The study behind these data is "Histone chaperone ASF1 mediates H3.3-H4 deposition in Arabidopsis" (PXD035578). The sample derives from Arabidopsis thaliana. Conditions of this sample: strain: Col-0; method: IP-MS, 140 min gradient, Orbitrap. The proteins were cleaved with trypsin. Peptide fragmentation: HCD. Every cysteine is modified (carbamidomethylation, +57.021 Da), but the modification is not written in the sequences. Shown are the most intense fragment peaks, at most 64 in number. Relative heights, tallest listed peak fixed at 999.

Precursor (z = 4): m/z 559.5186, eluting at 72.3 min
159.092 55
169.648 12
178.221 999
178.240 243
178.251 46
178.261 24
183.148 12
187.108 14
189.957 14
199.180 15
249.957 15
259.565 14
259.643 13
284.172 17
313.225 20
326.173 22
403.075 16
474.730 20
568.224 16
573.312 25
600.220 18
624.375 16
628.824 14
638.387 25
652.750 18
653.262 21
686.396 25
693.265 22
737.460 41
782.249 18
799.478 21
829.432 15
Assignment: AKIPLDVIWNDDDHM[Oxidation]DGHK
Certainty: 0.90
Competing matches: n/a
Modified residues: oxidation on M15 | Elemental formula: C97H147N27O32S | Monoisotopic mass: 2234.0426 Da | Precursor error: +1.2 ppm | Bond coverage: 6 of 18 | Observed mass: 2234.045 Da | Order not shown by the fragments: A1-I3, P4-D6, N10-G17, H18-K19
Identified fragments: imm(W) at 159.092; y_2 at 284.172; b_3 at 313.225; y_10-64^2 at 568.224; y_10^2 at 600.220; b_6 at 638.387; y_11^2 at 693.265; b_7 at 737.460